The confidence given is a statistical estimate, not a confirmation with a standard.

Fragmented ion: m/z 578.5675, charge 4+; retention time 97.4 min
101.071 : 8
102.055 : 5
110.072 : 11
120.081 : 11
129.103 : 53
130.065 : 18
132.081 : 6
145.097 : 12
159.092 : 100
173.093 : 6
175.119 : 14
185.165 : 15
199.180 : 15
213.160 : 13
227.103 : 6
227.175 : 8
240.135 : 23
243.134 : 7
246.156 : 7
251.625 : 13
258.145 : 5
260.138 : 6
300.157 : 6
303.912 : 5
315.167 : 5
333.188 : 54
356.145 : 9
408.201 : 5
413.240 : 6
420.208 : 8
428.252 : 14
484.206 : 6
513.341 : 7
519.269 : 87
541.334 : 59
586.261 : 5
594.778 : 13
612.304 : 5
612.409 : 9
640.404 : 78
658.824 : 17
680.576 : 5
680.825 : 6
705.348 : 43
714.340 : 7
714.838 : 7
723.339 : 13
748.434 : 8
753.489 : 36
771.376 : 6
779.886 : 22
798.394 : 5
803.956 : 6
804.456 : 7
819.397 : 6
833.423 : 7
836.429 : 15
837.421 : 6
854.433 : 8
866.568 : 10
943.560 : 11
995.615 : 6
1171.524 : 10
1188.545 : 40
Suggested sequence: KGELLVIIEKPEEQWWSAR [0.99]
Mods: none | Formula: C107H167N27O30 | Monoisotopic mass: 2310.2372 Da | Precursor error: +1.6 ppm | Explained intensity: 81% | Backbone bonds with an ion: 13 of 18 | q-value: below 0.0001 | Protein match: Crk-like protein (Crkl, P47941)
Interpreted peaks:
* 175.119 = y1
* 246.156 = y2
* 333.188 = y3
* 519.269 = y4
* 260.138 = y4^2
* 705.348 = y5
* 1188.545 = y9
* 594.778 = y9^2
* 658.824 = y10^2
* 723.339 = y11^2
* 779.886 = y12^2
* 836.429 = y13^2
* 315.167 = b3
* 428.252 = b4
* 541.334 = b5
* 640.404 = b6
* 753.489 = b7
* 866.568 = b8
* 995.615 = b9
* 803.956 = b14^2
* 251.625 = y4-NH3^2
* 408.201 = y6-H2O^2
* 1171.524 = y9-NH3
* 586.261 = y9-NH3^2
* 714.340 = y11-H2O^2
* 714.838 = y11-NH3^2
* 771.376 = y12-NH3^2
* 513.341 = a5
* 612.409 = a6
* 185.165 = internal LV-CO
* 199.180 = internal LL-CO
* 213.160 = internal LV
* 227.103 = internal PE
* 227.175 = internal LL
* 240.135 = internal EK-H2O
* 243.134 = internal EL
* 258.145 = internal EK
* 300.157 = internal GEL
* 356.145 = internal PEE
* 413.240 = internal GELL
* 484.206 = internal PEEQ
* 101.071 = immonium Q
* 102.055 = immonium E
* 159.092 = immonium W
* 804.456 = b14^2 13C

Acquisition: The sample comes from Mus musculus. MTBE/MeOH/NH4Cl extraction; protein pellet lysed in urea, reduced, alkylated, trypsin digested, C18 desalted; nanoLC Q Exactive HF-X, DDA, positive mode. Recorded for this sample: genotype: wild type; health: healthy. The peptides result from digestion with trypsin. Run on Q Exactive HF-X, fragmented with HCD.